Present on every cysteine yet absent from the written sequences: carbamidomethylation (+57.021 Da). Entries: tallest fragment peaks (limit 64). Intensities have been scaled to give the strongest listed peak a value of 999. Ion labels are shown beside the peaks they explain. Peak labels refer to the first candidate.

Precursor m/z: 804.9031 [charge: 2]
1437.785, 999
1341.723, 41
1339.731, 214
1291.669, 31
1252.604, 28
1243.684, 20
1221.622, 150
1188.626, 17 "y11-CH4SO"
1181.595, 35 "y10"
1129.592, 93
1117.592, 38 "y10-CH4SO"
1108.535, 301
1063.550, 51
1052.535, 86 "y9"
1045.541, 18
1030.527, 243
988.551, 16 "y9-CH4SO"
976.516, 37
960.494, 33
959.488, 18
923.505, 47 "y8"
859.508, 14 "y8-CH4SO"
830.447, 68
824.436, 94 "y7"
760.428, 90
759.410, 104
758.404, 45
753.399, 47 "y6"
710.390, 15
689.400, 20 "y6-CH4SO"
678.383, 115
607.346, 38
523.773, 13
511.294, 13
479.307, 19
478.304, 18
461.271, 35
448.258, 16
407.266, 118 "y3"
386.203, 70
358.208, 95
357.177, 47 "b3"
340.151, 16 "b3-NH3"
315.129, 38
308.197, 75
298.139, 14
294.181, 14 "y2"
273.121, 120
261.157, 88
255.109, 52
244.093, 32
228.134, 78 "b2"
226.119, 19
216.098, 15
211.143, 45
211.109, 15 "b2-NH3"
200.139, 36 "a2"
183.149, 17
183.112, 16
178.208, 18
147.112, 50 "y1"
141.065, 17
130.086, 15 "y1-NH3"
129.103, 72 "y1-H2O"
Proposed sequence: LNEAEEVAAM[+15.9949]QIFK - 99%
PTMs: oxidation on M10
Elemental formula: C70H113N17O24S
Monoisotopic mass: 1607.7865 Da
Mass error: +3.2 ppm
Share of listed intensity explained: 20%
Backbone bonds with an ion: 10 of 13
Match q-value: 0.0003

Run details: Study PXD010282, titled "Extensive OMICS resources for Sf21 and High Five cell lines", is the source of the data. Species in the dataset: Spodoptera frugiperda and Trichoplusia ni. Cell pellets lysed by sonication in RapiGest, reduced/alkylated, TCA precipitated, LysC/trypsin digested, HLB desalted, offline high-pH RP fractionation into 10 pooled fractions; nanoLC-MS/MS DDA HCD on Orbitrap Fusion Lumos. Recorded for this sample: strain: High Five; material: cells; extract: tryptic peptides, high pH reversed-phase prefractionated; method: MaxQuant Andromeda peak list, HCD FTMS. Digestion enzyme: trypsin. Fragment peaks have been charge-reduced to 1+ wherever their charge could be determined.